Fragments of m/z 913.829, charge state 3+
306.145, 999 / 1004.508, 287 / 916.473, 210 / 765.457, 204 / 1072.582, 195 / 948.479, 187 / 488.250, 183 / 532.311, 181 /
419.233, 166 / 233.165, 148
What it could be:
1) SAFLLSILAFVDM(+15.99)VARPSMGLAANTK (confidence 30%)
2) SAFLLSILAFVDMVARPSM(+15.99)GLAANTK (confidence 30%)
3) something unlisted (confidence 40%)
Measured neutral mass: 2738.465 Da
Fragment matches under the best match:
  306.145 b3
  419.233 b4
  532.311 b5
  1004.508 y19 2+

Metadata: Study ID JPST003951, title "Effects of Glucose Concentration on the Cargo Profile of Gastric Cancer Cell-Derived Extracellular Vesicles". Organism: Mus musculus. The sample: strain: GAN-KP gastric cancer cells; material: extracellular vesicles from conditioned medium. The digest was prepared with trypsin. The experiment used Q Exactive as its mass spectrometer.